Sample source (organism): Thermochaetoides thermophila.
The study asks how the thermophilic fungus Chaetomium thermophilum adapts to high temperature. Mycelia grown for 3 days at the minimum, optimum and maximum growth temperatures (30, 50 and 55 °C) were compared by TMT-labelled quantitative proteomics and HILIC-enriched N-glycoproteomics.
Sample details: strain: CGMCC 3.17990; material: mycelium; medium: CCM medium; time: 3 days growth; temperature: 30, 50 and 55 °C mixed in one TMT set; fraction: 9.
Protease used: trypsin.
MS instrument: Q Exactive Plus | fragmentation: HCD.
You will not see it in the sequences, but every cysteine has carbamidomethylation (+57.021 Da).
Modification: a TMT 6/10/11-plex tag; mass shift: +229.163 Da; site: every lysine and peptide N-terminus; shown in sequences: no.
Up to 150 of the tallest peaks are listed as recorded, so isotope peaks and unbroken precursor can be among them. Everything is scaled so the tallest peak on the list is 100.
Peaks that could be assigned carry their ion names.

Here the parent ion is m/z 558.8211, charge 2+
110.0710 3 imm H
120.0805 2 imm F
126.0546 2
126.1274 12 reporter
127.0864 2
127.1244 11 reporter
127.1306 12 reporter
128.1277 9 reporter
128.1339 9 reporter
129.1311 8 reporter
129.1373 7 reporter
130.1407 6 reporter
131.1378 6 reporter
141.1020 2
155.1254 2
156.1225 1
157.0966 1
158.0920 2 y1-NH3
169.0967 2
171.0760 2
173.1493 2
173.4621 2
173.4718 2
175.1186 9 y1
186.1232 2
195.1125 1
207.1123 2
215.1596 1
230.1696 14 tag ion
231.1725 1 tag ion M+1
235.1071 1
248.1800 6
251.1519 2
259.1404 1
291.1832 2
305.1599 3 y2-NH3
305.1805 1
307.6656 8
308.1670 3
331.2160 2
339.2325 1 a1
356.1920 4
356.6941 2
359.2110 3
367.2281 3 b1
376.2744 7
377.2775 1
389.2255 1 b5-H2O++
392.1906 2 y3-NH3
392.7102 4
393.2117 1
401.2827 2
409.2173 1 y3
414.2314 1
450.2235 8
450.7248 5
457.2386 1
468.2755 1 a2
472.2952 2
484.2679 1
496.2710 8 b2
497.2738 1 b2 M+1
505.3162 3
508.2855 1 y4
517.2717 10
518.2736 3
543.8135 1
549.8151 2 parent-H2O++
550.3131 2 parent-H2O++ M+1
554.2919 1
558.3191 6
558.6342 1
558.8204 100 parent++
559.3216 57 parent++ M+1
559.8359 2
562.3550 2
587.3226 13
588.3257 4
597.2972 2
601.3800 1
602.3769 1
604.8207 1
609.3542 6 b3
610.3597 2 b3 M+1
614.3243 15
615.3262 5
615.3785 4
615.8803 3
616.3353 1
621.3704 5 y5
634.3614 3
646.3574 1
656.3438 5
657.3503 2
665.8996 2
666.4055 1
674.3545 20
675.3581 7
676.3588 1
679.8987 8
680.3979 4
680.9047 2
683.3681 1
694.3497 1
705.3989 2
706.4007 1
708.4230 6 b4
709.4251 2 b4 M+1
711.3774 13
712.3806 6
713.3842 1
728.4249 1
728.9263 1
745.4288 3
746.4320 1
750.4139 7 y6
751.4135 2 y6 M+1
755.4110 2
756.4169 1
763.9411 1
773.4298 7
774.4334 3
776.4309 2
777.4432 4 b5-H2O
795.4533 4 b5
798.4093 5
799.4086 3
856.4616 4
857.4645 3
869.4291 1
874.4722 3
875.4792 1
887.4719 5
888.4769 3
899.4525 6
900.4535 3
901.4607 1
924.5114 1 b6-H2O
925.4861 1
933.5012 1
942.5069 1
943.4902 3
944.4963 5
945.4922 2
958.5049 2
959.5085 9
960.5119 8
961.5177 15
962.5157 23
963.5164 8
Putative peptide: HEIVSFR
Reliability: secure
PTMs: only the fixed ones; Monoisotopic mass: 1115.6290 Da; Intensity explained: 46%; Cleavages seen: 6 of 6; Source protein: acetylornithine transaminase (CTHT_0015760, G0S227); Protein positions: 181-187; Observed mass: 1115.628 Da; Order not shown by the fragments: none